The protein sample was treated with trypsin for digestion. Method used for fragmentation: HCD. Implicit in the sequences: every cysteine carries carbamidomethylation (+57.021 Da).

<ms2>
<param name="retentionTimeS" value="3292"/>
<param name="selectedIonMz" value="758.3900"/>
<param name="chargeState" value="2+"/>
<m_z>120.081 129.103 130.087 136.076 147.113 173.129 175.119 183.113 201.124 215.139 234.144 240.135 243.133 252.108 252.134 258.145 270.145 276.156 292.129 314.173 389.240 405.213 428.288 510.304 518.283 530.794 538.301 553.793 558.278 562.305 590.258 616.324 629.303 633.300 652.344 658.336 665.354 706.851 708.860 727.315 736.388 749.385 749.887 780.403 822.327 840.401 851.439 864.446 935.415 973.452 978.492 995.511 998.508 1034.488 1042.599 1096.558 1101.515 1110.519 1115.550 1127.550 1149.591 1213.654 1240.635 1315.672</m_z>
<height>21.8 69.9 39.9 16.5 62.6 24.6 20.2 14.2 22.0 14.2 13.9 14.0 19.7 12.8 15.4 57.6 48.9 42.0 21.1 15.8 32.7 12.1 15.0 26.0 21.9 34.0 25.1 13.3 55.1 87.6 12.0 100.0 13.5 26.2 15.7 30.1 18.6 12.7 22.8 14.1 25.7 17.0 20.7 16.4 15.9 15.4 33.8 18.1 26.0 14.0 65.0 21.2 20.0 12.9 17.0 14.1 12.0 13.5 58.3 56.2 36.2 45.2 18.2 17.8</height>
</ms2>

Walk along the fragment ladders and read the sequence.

Precursor m/z = 758.3900, charge = 2+, neutral mass = 1514.765 Da.

y-ion ladder, read starting at the C-terminus, from H2O plus a proton (19.018):
y1 147.113: +128.095 = K
y2 276.156: +129.043 = E
y3 389.240: +113.084 = L/I
y4 518.283: +129.043 = E
y5 665.354: +147.071 = F
y6 736.388: +71.034 = A
y7 864.446: +128.058 = Q
y8 978.492: +114.046 = N
y9 1115.550: +137.058 = H
y11 1315.672: +200.122 = possibly L/I + S, or T + V
From the end of the y ladder to the whole peptide (MH+): 200.10 = possibly L/I + S, or T + V

Here is the b series, read from the N-terminus and starting from a proton (1.007):
b2 201.124: +200.117 = possibly L/I + S, or T + V
b ion 538.301: +337.177 = unidentified residues
b ion 652.344: +114.043 = N
b ion 780.403: +128.059 = Q
b ion 851.439: +71.036 = A
b ion 998.508: +147.069 = F
b ion 1127.550: +129.042 = E
b ion 1240.635: +113.085 = L/I
Between the last b ion and the whole peptide (MH+ - H2O): 257.13 = possibly A + W, or E + K

Reading, N- to C-terminus: [200.117 Da][200.122 Da]HNQAFELEK (unresolved stretches are given as masses). Read L as L or I.

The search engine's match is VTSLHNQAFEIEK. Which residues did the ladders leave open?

The gap of 200.117 is VT, calculated 200.116.
The gap of 200.122 is SL, calculated 200.116.
The peptide's calculated mass is 1514.773 Da.

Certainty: very high
Peak labels:
  129.103 y1-H2O
  978.492 y8
  147.113 y1
  1115.550 y9
  258.145 y2-H2O
  1127.550 b10
  558.278 y9++
  270.145 b3-H2O
  276.156 y2
  130.087 y1-NH3
  851.439 b8
  389.240 y3
  658.336 y11++
  510.304 a5
  736.388 y6
  538.301 b5
  173.129 a2
  708.860 y12++
  201.124 b2
  518.283 y4
  120.081 imm(F)
  749.887 prec-NH3++
  998.508 b9
  243.133 internal EI
  665.354 y5
  1240.635 b11
  864.446 y7
  1315.672 y11
  749.385 prec-H2O++
  780.403 b7
  652.344 b6
  183.113 b2-H2O
  215.139 internal EI-CO
  1110.519 b10-NH3
  252.108 internal HN